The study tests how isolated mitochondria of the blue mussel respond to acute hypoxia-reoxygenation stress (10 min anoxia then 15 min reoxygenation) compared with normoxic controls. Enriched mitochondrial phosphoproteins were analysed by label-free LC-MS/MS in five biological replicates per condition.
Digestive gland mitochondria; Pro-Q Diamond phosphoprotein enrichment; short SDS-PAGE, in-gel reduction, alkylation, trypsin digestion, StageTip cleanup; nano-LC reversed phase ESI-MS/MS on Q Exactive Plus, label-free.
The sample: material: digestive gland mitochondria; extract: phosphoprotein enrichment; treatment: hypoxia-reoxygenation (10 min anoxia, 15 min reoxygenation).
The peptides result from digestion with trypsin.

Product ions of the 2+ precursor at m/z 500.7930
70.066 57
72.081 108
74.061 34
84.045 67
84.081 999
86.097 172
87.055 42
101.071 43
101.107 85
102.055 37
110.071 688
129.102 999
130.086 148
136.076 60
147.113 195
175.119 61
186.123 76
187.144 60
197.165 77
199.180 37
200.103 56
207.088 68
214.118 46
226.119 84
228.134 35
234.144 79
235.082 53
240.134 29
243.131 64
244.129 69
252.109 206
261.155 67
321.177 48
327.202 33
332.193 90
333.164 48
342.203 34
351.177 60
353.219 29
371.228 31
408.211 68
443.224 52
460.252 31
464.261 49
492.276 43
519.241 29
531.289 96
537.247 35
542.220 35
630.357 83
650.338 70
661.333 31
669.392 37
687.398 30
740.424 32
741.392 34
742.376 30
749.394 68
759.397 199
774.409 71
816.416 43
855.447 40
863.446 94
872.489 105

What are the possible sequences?
KLEVAQANK
Assignment confidence: 0.99
Also possible: -

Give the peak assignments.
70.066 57 ?
72.081 108 Imm-V
74.061 34 ?
84.045 67 Imm-E-H2O
84.081 999 Imm-K-NH3
86.097 172 Imm-L/I
87.055 42 Imm-N
101.071 43 Imm-Q
101.107 85 a1
102.055 37 Imm-E
110.071 688 ?
129.102 999 y1-H2O
130.086 148 y1-NH3
136.076 60 ?
147.113 195 y1
175.119 61 ?
186.123 76 ?
187.144 60 ?
197.165 77 ?
199.180 37 ?
200.103 56 ?
207.088 68 ?
214.118 46 ?
226.119 84 ?
228.134 35 ?
234.144 79 ?
235.082 53 ?
240.134 29 ?
243.131 64 ?
244.129 69 y2-NH3
252.109 206 ?
261.155 67 y2
321.177 48 ?
327.202 33 ?
332.193 90 y3
333.164 48 ?
342.203 34 int(LEV)
351.177 60 ?
353.219 29 b3-H2O
371.228 31 b3
408.211 68 ?
443.224 52 y4-NH3
460.252 31 y4
464.261 49 ?
492.276 43 precursor-NH3^2+
519.241 29 ?
531.289 96 y5
537.247 35 ?
542.220 35 ?
630.357 83 y6
650.338 70 ?
661.333 31 ?
669.392 37 b6
687.398 30 ?
740.424 32 b7
741.392 34 y7-H2O
742.376 30 y7-NH3
749.394 68 ?
759.397 199 y7
774.409 71 ?
816.416 43 ?
855.447 40 y8-NH3
863.446 94 ?
872.489 105 y8
Probable co-eluting peptide: HNVLESSSK [z=2] - y2 234.144, b2 252.109, y3 321.177, b3 351.177, y4 408.211, b4 464.261, y5 537.247, y6 650.338, y8 863.446